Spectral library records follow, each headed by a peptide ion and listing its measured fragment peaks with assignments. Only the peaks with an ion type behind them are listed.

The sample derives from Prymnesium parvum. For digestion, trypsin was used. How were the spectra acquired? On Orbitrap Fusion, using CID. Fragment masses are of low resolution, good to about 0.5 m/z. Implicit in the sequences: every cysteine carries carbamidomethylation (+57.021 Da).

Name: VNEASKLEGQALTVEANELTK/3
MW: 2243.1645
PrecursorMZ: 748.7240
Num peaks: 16
503.1 24 y_9^2
564.2 25 b_11^2
621.0 19 b_12^2
671.3 31 b_13^2
675.4 48 y_6
687.4 38 y_13^2
720.9 11 b_14^2
785.4 21 b_15^2
804.4 100 y_7
903.4 68 y_8
951.5 11 y_18^2
998.9 19 b_19^2
1004.5 61 y_9
1049.6 22 b_20^2
1056.6 11 b_10
1117.6 11 y_10
Confidence: 99%

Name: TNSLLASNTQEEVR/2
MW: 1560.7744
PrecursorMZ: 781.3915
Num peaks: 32
274.2 12 y_2
285.2 13 b_3-18
303.1 9 b_3
398.3 14 b_4-18
403.2 14 y_3
416.3 9 b_4
511.3 8 b_5-18
514.2 5 y_4-18
529.2 23 b_5
530.1 9 b_5 13C
532.3 13 y_4
533.2 5 y_4 13C
583.3 17 b_6-17
600.2 15 b_6
669.4 8 b_7-18
687.3 5 b_7
761.4 23 y_6
772.4 50 precursor-18^2
875.5 21 y_7
876.4 11 y_7 13C
945.4 5 y_8-17
962.5 100 y_8
963.4 37 y_8 13C
1013.6 5 b_10-17
1015.5 9 y_9-18
1033.5 82 y_9
1146.6 36 y_10
1147.5 7 y_10 13C
1259.8 6 y_11
1288.6 5 b_12
1387.6 12 b_13
1388.7 7 b_13 13C
Confidence: 99%

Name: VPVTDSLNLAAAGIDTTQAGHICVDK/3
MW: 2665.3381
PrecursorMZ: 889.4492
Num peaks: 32
512.3 21 b_5
514.3 15 y_9^2
521.1 17 y_4
615.4 13 y_11^2
617.3 12 y_5-17
757.9 16 y_14^2
793.4 17 y_15^2
811.5 17 b_17-18^2 or y_7-17
826.4 13 b_8
828.4 41 y_7
829.1 24 y_16^2
856.6 100 y_25^3
864.4 37 y_17^2
899.5 23 y_8
921.0 18 y_18^2
939.6 17 b_9 or b_20-18^2
978.0 19 y_19^2
1010.5 18 b_10 or y_9-17
1027.5 28 y_9
1034.5 10 y_20^2
1078.0 40 y_21^2
1081.6 13 b_11
1128.5 18 y_10
1135.6 58 y_22^2
1186.1 91 y_23^2
1209.7 10 b_13
1229.6 17 y_11
1235.6 46 y_24^2
1251.7 27 b_25-18^2
1344.6 36 y_12
1345.6 10 y_12 13C
1514.7 10 y_14
Confidence: 99%

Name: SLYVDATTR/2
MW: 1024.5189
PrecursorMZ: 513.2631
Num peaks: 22
173.2 38 a_2
175.1 7 y_1
201.1 36 b_2
276.2 6 y_2
359.2 7 y_3-18
364.2 32 b_3
365.1 8 b_3 13C
377.2 9 y_3
413.2 38 y_7^2
435.2 5 a_4
448.2 10 y_4
463.2 27 b_4
464.3 4 b_4 13C
563.3 37 y_5
564.4 12 y_5 13C
578.2 7 b_5
645.3 4 y_6-17
649.3 4 b_6
662.4 44 y_6
663.3 20 y_6 13C
825.4 100 y_7
826.4 47 y_7 13C
Confidence: 99%

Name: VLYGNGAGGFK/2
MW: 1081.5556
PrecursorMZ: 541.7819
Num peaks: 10
185.2 78 a_2
213.2 100 b_2
376.3 19 b_3
408.2 10 y_4
436.2 83 y_9^2
533.7 91 precursor-17^2
536.3 16 y_6
650.4 13 y_7
707.4 43 y_8
870.5 100 y_9
Confidence: 99%

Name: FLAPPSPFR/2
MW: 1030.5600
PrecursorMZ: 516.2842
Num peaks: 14
233.2 24 a_2
261.2 41 b_2
332.2 37 b_3
350.8 100 y_6^2
386.3 31 y_7^2
419.3 2 y_3
429.2 2 b_4
507.3 3 precursor-18^2
603.4 9 y_5
613.4 1 b_6
700.4 55 y_6
701.4 21 y_6 13C
771.4 43 y_7
772.4 18 y_7 13C
Confidence: 99%